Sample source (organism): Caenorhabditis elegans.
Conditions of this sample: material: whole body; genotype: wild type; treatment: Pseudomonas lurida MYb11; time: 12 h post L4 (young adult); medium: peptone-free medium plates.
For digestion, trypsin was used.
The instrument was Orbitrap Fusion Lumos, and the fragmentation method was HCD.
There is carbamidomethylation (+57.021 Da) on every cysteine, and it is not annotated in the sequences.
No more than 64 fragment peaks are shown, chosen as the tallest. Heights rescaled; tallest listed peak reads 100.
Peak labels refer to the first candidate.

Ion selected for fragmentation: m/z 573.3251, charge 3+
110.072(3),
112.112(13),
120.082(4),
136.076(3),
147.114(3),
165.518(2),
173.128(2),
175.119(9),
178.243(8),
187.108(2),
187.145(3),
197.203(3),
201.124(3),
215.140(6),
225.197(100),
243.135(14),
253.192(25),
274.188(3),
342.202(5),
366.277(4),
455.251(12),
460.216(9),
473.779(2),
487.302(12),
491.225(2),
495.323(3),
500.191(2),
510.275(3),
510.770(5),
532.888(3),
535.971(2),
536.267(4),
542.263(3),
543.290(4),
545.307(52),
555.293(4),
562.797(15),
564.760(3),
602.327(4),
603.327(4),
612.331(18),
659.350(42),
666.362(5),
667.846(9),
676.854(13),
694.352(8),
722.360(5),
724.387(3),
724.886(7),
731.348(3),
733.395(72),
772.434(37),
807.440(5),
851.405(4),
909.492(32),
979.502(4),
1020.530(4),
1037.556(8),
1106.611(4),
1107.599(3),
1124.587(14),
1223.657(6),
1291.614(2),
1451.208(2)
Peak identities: 175.119 is y1, 274.188 is y2, 487.302 is y4, 602.327 is y5, 659.350 is y6, 772.434 is y7, 909.492 is y8, 455.251 is y8++, 1037.556 is y9, 1124.587 is y10, 562.797 is y10++, 1223.657 is y11, 612.331 is y11++, 676.854 is y12++, 733.395 is y13++, 253.192 is b2, 366.277 is b3, 495.323 is b4, 473.779 is b8++, 1020.530 is y9-NH3, 510.275 is y9-H2O++, 510.770 is y9-NH3++, 603.327 is y11-H2O++, 667.846 is y12-H2O++, 724.387 is y13-H2O++, 724.886 is y13-NH3++, 112.112 is a1, 225.197 is a2, 187.108 is internal VS, 215.140 is internal LE-CO, 243.135 is internal LE, 342.202 is internal LEV, 110.072 is imm H
First choice: (+26.02)-LILEVSQHLGDNVVR [more likely than not]